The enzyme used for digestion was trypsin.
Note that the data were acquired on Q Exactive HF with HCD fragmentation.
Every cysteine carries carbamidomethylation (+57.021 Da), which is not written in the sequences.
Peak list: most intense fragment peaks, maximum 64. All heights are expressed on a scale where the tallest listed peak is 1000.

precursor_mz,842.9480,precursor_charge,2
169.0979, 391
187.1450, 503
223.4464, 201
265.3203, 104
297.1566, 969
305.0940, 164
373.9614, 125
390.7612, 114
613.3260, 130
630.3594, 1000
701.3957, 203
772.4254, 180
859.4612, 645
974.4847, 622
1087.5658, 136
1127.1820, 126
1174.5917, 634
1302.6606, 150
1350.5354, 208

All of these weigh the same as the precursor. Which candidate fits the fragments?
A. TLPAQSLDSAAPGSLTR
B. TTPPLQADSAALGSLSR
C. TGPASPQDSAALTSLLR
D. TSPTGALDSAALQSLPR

TLPAQSLDSAAPGSLTR, listed as A.

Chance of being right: 99%
Explained peaks:
169.0979 int PA
187.1450 a2
297.1566 int PAQ
613.3260 y6-NH3
630.3594 y6
701.3957 y7
772.4254 y8
859.4612 y9
974.4847 y10
1087.5658 y11
1174.5917 y12
1302.6606 y13